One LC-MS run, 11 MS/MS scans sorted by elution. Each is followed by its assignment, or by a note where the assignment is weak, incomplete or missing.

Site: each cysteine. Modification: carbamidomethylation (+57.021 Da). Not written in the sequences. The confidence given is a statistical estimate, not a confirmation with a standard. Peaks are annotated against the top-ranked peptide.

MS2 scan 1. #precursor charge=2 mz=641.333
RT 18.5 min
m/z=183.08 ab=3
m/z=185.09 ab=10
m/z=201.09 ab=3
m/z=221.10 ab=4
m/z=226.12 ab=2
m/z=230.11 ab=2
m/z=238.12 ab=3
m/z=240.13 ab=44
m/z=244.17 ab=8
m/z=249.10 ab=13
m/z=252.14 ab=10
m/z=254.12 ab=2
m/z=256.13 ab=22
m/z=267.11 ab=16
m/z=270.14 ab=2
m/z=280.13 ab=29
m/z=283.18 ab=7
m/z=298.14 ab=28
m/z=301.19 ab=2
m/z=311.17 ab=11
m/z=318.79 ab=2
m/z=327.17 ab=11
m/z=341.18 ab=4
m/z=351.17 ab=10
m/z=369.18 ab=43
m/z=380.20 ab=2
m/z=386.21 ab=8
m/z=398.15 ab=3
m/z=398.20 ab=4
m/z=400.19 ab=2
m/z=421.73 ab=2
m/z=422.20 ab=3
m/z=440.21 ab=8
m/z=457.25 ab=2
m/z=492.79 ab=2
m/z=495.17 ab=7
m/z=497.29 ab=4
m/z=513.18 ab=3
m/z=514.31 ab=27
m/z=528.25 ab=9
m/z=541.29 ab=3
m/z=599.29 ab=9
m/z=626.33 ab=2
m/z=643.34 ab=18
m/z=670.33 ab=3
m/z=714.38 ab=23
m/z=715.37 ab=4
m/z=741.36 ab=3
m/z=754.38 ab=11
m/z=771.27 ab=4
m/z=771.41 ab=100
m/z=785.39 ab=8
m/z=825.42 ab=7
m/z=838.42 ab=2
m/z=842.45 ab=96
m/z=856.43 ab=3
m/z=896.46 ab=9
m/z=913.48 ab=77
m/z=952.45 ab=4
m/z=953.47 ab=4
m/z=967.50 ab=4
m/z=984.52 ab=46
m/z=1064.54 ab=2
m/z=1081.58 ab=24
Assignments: 183.08 is b2-H2O+ | 201.09 is b2+ | 240.13 is int(APA) | 270.14 is a3+ | 280.13 is b3-H2O+ | 298.14 is b3+ | 311.17 is int(APAA) | 341.18 is a4+ | 351.17 is b4-H2O+ | 369.18 is b4+ | 421.73 is y7++ | 422.20 is b5-H2O+ | 440.21 is b5+ | 457.25 is y8++ | 541.29 is y10++ | 825.42 is y7-NH3+ | 842.45 is y7+ | 896.46 is y8-NH3+ | 913.48 is y8+ | 967.50 is y9-NH3+ | 984.52 is y9+ | 1064.54 is y10-NH3+ | 1081.58 is y10+
Best hit: EAPAADVPRAER - 0.65; else other - 0.35

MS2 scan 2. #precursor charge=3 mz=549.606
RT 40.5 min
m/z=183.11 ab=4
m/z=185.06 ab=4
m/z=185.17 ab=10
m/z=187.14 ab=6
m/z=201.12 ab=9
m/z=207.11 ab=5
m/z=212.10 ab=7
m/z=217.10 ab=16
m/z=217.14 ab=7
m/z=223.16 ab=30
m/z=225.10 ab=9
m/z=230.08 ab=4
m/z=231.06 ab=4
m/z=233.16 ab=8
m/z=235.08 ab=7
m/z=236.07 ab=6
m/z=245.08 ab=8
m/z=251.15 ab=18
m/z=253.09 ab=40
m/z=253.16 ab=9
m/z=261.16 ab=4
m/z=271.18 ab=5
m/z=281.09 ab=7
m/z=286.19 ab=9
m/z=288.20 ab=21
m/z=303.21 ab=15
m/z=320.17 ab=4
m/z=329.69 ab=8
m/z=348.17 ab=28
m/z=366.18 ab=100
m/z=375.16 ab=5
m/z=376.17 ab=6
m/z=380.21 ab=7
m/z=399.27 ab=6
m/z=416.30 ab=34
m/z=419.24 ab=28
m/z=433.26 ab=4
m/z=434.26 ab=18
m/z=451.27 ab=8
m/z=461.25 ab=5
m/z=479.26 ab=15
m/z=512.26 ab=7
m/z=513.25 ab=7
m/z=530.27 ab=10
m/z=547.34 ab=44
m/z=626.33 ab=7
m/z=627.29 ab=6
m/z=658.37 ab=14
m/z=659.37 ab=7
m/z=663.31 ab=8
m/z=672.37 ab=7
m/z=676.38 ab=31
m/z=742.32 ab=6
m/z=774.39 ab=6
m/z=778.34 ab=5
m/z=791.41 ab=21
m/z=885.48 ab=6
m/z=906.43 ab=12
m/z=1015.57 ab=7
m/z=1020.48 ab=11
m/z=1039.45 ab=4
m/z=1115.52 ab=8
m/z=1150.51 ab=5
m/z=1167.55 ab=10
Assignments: 201.12 is a2+ | 223.16 is int(HI-CO) | 225.10 is int(DH-CO) | 230.08 is int(ND) | 231.06 is int(DD) | 233.16 is int(IF-CO) | 245.08 is int(DE) | 251.15 is int(HI) | 253.09 is int(DH) | 261.16 is int(IF) | 286.19 is y2-NH3+ | 303.21 is y2+ | 329.69 is y5-H2O++ | 348.17 is b3-H2O+ | 366.18 is b3+ | 399.27 is y3-NH3+ | 416.30 is y3+ | 451.27 is a4+ | 461.25 is b4-H2O+ | 479.26 is b4+ | 512.26 is int(HIFN) | 513.25 is int(DHIF) | 547.34 is y4+ | 626.33 is b5+ | 658.37 is y5-H2O+ | 676.38 is y5+ | 791.41 is y6+ | 906.43 is y7+ | 1020.48 is y8+ | 1150.51 is y9-NH3+ | 1167.55 is y9+
Best hit: LDHIFNDDEMLRK selected as M+1 - 0.99

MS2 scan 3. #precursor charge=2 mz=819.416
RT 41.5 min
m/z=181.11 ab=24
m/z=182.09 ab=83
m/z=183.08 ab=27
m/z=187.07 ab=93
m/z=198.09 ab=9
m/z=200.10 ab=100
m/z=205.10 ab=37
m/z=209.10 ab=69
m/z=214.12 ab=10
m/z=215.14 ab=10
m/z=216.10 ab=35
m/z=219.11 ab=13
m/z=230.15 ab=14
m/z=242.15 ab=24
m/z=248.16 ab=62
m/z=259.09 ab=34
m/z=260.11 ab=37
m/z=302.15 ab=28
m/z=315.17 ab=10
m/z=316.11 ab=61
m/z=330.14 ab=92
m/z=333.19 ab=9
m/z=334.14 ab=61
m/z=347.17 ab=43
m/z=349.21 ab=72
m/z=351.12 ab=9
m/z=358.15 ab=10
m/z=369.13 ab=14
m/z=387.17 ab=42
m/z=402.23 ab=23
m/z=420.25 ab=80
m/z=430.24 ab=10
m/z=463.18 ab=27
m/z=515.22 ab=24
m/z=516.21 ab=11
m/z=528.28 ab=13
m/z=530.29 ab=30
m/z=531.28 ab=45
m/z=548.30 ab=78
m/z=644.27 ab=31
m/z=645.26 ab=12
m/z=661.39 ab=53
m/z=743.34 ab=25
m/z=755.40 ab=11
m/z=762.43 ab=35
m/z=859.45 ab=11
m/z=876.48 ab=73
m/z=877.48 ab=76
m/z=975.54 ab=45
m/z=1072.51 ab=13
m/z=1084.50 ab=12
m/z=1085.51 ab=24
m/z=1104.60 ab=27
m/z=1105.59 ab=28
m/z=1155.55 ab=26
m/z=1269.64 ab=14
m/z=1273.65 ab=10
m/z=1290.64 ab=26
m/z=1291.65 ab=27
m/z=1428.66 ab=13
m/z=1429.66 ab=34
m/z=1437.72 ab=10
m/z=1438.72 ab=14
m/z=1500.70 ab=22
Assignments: 182.09 is b2-H2O+ | 183.08 is b2-NH3+ | 187.07 is int(GE) | 198.09 is int(NT-H2O) | 200.10 is b2+ | 205.10 is int(FG) | 214.12 is int(VN) | 215.14 is int(TL) | 216.10 is int(NT) | 219.11 is int(AF) | 230.15 is y2-H2O+ | 242.15 is int(LQ) | 248.16 is y2+ | 259.09 is int(EE) | 315.17 is int(VNT) | 316.11 is int(GEE) | 330.14 is b3-NH3+ | 334.14 is int(FGE) | 347.17 is b3+ | 349.21 is y3+ | 387.17 is b4-NH3+ | 402.23 is y4-H2O+ | 420.25 is y4+ | 463.18 is int(FGEE) | 515.22 is b5-H2O+ | 516.21 is b5-NH3+ | 530.29 is y5-H2O+ | 531.28 is y5-NH3+ | 548.30 is y5+ | 644.27 is b6-H2O+ | 645.26 is b6-NH3+ | 661.39 is y6+ | 743.34 is b7-H2O+ | 762.43 is y7+ | 859.45 is y8-NH3+ | 876.48 is y8+ | 877.48 is y8+ iso1 | 975.54 is y9+ | 1072.51 is b10-NH3+ | 1104.60 is y10+ | 1105.59 is y10+ iso1 | 1290.64 is y12+ | 1291.65 is y12+ iso1 | 1437.72 is y13+ | 1438.72 is y13+ iso1
Best hit: QAFGEEVNTLQATTK selected as M+1 - 0.99

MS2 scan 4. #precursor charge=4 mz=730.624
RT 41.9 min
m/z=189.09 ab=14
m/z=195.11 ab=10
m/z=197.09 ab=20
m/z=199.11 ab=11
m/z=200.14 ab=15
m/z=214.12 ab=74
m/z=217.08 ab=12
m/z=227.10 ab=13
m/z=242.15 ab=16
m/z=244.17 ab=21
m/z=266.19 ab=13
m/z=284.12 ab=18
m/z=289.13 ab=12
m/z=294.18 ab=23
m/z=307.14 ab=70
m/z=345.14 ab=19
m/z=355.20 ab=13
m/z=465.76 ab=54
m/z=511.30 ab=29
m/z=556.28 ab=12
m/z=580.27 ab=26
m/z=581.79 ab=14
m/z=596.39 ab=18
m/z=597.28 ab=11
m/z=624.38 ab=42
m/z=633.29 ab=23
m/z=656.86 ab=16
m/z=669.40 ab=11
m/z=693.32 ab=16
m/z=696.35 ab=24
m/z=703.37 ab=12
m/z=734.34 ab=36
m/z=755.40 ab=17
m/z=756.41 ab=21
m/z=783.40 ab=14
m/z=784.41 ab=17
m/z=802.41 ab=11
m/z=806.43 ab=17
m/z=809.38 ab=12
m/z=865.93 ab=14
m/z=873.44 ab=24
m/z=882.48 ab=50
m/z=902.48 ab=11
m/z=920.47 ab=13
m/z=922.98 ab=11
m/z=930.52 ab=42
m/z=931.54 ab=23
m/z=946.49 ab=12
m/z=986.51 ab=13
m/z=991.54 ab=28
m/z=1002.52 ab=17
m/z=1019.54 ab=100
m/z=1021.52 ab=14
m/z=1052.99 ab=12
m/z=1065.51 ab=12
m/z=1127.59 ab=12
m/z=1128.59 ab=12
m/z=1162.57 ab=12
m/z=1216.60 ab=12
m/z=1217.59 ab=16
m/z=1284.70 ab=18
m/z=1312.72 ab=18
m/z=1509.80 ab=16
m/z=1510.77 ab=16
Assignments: 197.09 is b2-NH3+ | 214.12 is b2+ | 284.12 is int(PEG) | 289.13 is y2-H2O+ | 294.18 is int(PPV) | 307.14 is y2+ | 465.76 is y8++ | 511.30 is int(PRSVA) | 624.38 is int(PRSVAL) | 656.86 is b12++ | 755.40 is y14-H3PO4++ | 882.48 is b8+ | 930.52 is y8+ | 946.49 is b18-H3PO4++ | 991.54 is a9+ | 1002.52 is b9-NH3+ | 1019.54 is b9+ | 1127.59 is y10-H3PO4+ | 1128.59 is y10-H3PO4+ iso1 | 1312.72 is b12+
Best hit: VNIGNVERHPPVPEGVNT(ph)PRSVALCK - 0.85; else other - 0.15

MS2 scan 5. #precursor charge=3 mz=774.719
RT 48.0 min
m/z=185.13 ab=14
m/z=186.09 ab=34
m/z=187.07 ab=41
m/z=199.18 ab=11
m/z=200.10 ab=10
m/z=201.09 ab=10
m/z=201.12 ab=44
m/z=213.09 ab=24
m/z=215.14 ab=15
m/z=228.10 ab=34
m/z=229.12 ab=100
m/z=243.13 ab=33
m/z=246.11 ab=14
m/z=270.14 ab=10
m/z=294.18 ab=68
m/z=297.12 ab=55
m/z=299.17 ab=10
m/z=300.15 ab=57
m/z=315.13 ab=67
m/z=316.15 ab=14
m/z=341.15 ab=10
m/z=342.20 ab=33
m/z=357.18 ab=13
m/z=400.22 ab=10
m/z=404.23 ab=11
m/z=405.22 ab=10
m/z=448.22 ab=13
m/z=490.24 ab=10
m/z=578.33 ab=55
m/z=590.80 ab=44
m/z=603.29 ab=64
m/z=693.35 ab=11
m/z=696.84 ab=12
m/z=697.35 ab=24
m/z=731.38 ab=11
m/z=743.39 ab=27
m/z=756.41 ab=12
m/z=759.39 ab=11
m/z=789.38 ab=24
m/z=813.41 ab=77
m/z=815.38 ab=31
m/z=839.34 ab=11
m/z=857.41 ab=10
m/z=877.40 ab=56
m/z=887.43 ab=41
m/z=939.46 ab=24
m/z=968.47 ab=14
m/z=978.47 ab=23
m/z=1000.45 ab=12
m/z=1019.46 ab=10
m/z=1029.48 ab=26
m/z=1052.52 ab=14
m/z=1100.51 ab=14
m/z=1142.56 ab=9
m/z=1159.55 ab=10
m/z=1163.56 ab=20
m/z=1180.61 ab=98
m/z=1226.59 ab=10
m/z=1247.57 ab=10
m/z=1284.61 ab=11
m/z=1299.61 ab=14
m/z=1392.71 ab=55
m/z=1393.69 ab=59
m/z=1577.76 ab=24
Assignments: 228.10 is b3-H2O+ | 246.11 is b3+ | 294.18 is y2+ | 299.17 is int(LGQ) | 300.15 is int(IDA) | 315.13 is b4-H2O+ | 316.15 is int(SID) | 341.15 is int(QPD) | 357.18 is int(DALG) | 404.23 is y3-H2O+ | 405.22 is y3-NH3+ | 578.33 is y5+ | 590.80 is y10++ | 603.29 is int(PARYN(deam)) | 693.35 is y6+ | 696.84 is y12++ | 789.38 is y14++ | 1180.61 is y10+ | 1392.71 is y12+ | 1577.76 is y14+
Best hit: SASSIDALGQPDPARYN(deam)GVQFK - 0.90

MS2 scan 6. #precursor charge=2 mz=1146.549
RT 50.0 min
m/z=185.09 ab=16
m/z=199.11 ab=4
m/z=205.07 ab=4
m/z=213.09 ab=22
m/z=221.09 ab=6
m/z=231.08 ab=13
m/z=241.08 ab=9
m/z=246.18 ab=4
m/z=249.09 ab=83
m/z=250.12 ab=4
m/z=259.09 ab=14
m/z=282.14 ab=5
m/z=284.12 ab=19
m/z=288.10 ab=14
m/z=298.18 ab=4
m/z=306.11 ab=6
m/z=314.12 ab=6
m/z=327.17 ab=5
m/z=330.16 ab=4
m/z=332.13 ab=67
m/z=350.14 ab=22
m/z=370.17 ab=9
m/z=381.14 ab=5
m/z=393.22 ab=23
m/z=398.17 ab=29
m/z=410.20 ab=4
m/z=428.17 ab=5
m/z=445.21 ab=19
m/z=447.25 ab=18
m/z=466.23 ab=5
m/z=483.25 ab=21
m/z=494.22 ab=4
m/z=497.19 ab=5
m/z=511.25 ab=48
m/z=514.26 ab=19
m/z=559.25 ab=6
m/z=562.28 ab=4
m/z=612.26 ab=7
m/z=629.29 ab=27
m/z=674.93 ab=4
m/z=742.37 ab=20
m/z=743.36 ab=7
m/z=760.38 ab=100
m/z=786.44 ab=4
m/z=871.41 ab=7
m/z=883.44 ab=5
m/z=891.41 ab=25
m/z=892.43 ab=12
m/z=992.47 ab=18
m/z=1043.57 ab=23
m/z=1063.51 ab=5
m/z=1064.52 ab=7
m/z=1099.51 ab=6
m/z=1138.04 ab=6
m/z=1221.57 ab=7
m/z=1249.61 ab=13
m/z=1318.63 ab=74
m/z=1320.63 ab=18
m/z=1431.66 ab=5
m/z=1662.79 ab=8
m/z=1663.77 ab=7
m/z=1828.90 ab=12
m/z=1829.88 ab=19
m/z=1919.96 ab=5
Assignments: 185.09 is b2-CH4SO+ | 199.11 is int(PT) | 213.09 is int(PD) | 221.09 is a2+ | 231.08 is b2-H2O+ | 246.18 is y2+ | 249.09 is b2+ | 284.12 is int(PDA) | 298.18 is int(LPS) | 327.17 is int(PSAA) | 332.13 is b3-H2O+ | 350.14 is b3+ | 398.17 is int(PDAN) | 428.17 is int(PTDN) | 445.21 is b4-H2O+ | 447.25 is y4+ | 511.25 is int(PDANL) | 559.25 is int(PSAATM) | 562.28 is y5+ | 742.37 is y7-H2O+ | 743.36 is y7-NH3+ | 760.38 is y7+ | 891.41 is y8+ | 992.47 is y9+ | 1063.51 is y10+ | 1221.57 is y12+ | 1318.63 is y13+
Best hit: M(ox)TTLPDANLPSAATMPTDNSVK selected as M+1 - 0.95; else M(ox)TTLPDAN(deam)LPSAATMPTDNSVK - 0.05

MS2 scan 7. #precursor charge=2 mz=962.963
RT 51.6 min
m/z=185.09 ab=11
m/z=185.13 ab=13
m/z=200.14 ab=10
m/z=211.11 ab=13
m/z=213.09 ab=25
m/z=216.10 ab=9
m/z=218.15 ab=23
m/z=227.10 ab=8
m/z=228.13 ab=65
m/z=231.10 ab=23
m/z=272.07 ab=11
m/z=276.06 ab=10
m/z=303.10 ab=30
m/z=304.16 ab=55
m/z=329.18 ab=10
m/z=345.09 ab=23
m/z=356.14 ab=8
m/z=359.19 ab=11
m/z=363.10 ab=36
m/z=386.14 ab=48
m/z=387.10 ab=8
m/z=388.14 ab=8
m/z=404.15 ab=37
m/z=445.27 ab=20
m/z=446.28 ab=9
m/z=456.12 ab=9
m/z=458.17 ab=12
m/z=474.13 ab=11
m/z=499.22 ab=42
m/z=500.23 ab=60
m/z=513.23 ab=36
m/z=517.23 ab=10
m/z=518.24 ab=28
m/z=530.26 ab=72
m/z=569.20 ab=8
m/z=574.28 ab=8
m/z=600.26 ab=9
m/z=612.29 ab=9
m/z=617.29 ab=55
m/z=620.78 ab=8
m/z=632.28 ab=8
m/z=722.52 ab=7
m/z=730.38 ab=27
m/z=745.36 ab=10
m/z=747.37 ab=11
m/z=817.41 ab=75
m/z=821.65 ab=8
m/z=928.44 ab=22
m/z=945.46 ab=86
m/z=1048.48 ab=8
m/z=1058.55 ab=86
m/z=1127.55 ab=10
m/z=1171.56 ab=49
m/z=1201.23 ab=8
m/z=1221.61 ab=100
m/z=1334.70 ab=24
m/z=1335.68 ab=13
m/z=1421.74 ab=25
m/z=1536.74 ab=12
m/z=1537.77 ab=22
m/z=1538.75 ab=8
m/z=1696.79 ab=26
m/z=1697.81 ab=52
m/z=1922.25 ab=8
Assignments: 185.09 is int(SP) | 200.14 is a2+ | 211.11 is b2-NH3+ | 216.10 is int(QS) | 227.10 is int(PE) | 228.13 is b2+ | 276.06 is int(CD) | 304.16 is y2+ | 329.18 is int(LQS) | 345.09 is int(CDS-H2O) | 356.14 is int(PEE) | 363.10 is int(CDS) | 513.23 is y4-NH3+ | 530.26 is y4+ | 600.26 is y5-NH3+ | 617.29 is y5+ | 730.38 is y6+ | 817.41 is y7+ | 928.44 is y8-NH3+ | 945.46 is y8+ | 1058.55 is y9+ | 1221.61 is y10+ | 1334.70 is y11+ | 1421.74 is y12+ | 1536.74 is y13+ | 1696.79 is y14+
Best hit: VQCDSLYLQSLSPEER selected as M+1 - 0.99

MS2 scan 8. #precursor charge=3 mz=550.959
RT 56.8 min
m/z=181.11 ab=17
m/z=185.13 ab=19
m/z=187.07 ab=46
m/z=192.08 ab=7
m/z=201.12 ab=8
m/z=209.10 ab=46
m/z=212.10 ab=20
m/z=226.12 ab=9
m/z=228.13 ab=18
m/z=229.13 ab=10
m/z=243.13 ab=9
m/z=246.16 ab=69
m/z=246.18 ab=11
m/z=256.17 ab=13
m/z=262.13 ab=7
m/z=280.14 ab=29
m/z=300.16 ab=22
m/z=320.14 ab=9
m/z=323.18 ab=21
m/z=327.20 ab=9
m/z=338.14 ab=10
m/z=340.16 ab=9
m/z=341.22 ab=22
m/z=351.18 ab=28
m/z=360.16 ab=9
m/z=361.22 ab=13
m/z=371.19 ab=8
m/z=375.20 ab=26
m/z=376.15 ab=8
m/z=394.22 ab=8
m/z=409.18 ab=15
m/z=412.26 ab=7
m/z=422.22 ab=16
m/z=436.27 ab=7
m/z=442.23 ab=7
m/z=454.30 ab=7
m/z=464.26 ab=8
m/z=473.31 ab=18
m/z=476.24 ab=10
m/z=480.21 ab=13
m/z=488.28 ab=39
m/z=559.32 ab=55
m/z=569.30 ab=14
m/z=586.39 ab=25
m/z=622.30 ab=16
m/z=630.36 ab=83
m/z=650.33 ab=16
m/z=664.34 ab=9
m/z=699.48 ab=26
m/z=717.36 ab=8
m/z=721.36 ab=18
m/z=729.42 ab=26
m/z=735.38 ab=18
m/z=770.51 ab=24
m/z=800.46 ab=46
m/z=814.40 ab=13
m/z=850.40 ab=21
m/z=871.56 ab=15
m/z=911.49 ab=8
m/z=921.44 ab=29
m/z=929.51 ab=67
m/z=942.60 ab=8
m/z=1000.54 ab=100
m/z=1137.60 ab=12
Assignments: 181.11 is int(AH-CO) | 185.13 is int(AL) | 187.07 is b2+ | 209.10 is int(AH) | 229.13 is y2-NH3+ | 243.13 is int(LE) | 246.16 is y2+ | 256.17 is int(ALA) | 280.14 is int(AAH) | 300.16 is b3+ | 320.14 is int(HAE-H2O) | 327.20 is int(ALAA) | 338.14 is int(HAE) | 351.18 is int(AAAH) | 371.19 is b4+ | 375.20 is y3+ | 409.18 is int(AHAE) | 442.23 is b5+ | 488.28 is y4+ | 559.32 is y5+ | 569.30 is y11++ | 630.36 is y6+ | 650.33 is b7+ | 721.36 is b8+ | 729.42 is y7+ | 800.46 is y8+ | 850.40 is b9+ | 911.49 is y9-H2O+ | 921.44 is b10+ | 929.51 is y9+ | 1000.54 is y10+ | 1137.60 is y11+
Best hit: DALAAAHAEAVAALEAR selected as M+1 - 0.99

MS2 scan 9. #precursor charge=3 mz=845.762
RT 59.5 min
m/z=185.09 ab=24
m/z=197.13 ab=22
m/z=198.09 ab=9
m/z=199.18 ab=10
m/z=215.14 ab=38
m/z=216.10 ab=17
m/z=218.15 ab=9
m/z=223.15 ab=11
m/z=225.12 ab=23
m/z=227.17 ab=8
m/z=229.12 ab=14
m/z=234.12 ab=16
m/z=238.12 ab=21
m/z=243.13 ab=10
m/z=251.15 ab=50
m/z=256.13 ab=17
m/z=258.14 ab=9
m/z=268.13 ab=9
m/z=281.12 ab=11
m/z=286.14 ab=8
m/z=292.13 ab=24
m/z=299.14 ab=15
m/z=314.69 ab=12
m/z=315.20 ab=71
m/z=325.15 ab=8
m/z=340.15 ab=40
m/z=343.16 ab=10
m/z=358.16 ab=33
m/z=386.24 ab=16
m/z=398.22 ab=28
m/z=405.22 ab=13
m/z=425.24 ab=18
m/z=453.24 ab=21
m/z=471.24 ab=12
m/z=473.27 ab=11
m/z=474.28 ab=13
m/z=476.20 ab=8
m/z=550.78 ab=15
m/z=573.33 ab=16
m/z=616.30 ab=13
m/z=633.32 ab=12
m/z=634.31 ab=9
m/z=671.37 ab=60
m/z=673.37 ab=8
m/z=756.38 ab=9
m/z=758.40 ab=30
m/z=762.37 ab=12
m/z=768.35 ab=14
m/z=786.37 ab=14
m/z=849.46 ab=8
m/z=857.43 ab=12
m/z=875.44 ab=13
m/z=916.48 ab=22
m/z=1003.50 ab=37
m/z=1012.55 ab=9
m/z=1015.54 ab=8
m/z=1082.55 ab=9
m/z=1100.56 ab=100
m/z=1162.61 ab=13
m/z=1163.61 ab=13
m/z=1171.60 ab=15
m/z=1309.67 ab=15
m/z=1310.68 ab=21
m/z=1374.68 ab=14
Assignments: 185.09 is int(PS) | 198.09 is int(TN-H2O) | 215.14 is a2+ | 216.10 is int(TN) | 218.15 is y2+ | 225.12 is b2-H2O+ | 229.12 is int(LD) | 238.12 is int(APS-H2O) | 243.13 is b2+ | 256.13 is int(APS) | 268.13 is int(SPT-H2O) | 286.14 is int(SPT) | 292.13 is int(YQ) | 315.20 is y3+ | 340.15 is b3-H2O+ | 343.16 is int(PSAS) | 358.16 is b3+ | 386.24 is y4+ | 405.22 is int(LYQ) | 453.24 is b4-H2O+ | 471.24 is b4+ | 473.27 is y5+ | 550.78 is y12++ | 616.30 is b5-H2O+ | 634.31 is b5+ | 671.37 is y7+ | 758.40 is y8+ | 762.37 is b6+ | 875.44 is b7+ | 916.48 is y10+ | 1003.50 is y11+ | 1082.55 is y12-H2O+ | 1100.56 is y12+ | 1171.60 is y13+
Best hit: ELDLYQLATNTTAPSASSPTSAPAK selected as M+1 - 0.98

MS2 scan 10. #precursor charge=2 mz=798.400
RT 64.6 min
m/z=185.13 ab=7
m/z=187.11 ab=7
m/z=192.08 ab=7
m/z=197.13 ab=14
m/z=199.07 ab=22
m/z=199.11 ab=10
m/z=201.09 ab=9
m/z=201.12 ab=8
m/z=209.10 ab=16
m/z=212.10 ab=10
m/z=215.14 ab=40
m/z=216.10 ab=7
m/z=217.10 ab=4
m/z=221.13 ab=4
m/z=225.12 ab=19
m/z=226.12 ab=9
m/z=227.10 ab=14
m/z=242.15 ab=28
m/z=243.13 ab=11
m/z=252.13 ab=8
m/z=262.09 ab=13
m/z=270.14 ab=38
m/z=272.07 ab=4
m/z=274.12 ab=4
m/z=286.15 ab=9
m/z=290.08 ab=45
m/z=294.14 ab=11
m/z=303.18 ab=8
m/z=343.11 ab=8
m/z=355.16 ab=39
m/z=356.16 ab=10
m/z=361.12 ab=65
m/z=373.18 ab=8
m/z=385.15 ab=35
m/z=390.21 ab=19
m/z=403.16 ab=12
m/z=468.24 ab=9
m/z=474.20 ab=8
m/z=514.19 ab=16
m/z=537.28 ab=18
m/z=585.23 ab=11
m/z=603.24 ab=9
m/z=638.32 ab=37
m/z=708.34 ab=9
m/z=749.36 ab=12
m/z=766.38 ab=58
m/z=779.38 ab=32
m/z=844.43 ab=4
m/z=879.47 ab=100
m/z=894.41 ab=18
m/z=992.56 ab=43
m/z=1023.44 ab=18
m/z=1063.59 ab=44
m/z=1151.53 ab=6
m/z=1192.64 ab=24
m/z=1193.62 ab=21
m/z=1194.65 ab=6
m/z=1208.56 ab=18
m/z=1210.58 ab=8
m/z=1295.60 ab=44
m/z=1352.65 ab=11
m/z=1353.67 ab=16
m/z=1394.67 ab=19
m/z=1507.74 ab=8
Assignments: 185.13 is int(AI) | 201.09 is int(EA) | 215.14 is a2+ | 216.10 is int(SQ) | 225.12 is b2-H2O+ | 242.15 is int(LQ) | 243.13 is b2+ | 262.09 is int(CE-CO) | 272.07 is int(CE-H2O) | 274.12 is int(LC) | 286.15 is y2-NH3+ | 290.08 is int(CE) | 303.18 is y2+ | 343.11 is int(CEA-H2O) | 361.12 is int(CEA) | 373.18 is y3-NH3+ | 385.15 is b3-H2O+ | 390.21 is y3+ | 403.16 is b3+ | 474.20 is int(LCEA) | 514.19 is b4-H2O+ | 537.28 is y4+ | 585.23 is b5-H2O+ | 603.24 is b5+ | 638.32 is y5+ | 749.36 is y6-NH3+ | 766.38 is y6+ | 879.47 is y7+ | 992.56 is y8+ | 1063.59 is y9+ | 1192.64 is y10+ | 1352.65 is y11+
Best hit: ELCEAILQTFSQR selected as M+1 - 0.99

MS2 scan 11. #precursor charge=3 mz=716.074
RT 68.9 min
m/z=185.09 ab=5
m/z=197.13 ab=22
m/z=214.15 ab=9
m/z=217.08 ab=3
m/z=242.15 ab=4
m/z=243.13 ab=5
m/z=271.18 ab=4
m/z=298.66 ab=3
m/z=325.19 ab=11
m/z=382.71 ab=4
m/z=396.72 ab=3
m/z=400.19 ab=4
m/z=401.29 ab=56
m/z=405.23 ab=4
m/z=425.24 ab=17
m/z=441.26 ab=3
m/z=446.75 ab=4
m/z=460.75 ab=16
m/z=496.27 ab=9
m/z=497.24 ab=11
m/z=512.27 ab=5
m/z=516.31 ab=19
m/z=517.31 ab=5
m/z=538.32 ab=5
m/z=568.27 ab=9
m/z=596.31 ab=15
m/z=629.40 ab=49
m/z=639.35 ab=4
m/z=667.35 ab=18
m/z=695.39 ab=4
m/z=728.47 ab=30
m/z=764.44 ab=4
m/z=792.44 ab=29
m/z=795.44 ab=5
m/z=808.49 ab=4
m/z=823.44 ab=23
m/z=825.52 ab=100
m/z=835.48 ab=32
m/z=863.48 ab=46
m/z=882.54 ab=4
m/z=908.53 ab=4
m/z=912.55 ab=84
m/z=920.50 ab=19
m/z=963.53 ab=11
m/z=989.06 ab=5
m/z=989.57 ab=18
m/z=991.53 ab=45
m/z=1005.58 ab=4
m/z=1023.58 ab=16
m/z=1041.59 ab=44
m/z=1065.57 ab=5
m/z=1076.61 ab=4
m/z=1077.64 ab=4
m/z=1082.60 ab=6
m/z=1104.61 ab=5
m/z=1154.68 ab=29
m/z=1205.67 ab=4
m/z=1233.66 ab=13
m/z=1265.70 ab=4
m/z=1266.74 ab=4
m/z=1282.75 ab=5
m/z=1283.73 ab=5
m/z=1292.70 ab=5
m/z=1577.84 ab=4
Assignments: 185.09 is int(SP) | 197.13 is int(VP) | 214.15 is int(QL-CO) | 217.08 is int(ES) | 242.15 is int(QL) | 243.13 is int(LE) | 271.18 is y2-NH3+ | 325.19 is int(PVQ) | 382.71 is b8++ | 400.19 is int(GGER) | 401.29 is y3+ | 425.24 is int(PVLD) | 496.27 is b10++ | 497.24 is int(PGGER) | 516.31 is y4+ | 538.32 is int(PVLDI) | 568.27 is b6+ | 596.31 is int(PGGERV) | 629.40 is y5+ | 667.35 is b7+ | 728.47 is y6+ | 808.49 is y7-NH3+ | 825.52 is y7+ | 835.48 is a9+ | 863.48 is b9+ | 912.55 is y8+ | 920.50 is b18-H2O++ | 989.06 is y18++ | 991.53 is b10+ | 1023.58 is y9-H2O+ | 1041.59 is y9+ | 1076.61 is a11+ | 1104.61 is b11+ | 1154.68 is y10+ | 1233.66 is b12+ | 1265.70 is y11-NH3+ | 1282.75 is y11+
Best hit: APGGERVPVQLESPVLDILR selected as M+1 - 0.99

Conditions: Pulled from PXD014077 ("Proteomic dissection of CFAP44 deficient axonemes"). Species of origin: Leishmania mexicana MHOM/GT/2001/U1103. Promastigotes extracted with 1% octylglucoside, then 1M NaCl; flagellar skeletons purified by sucrose gradient centrifugation; FASP tryptic digestion; LC-MS/MS on Q Exactive; label-free quantitation (SINQ). Experimental condition: strain: MHOM/GT/2001/U1103 Cas9 T7; material: flagellar skeletons (axonemes) of promastigotes; genotype: parental (Cas9 T7); extract: detergent- and salt-insoluble flagellar skeleton fraction. Digest: trypsin. Precursors were fragmented using HCD; instrument: Q Exactive.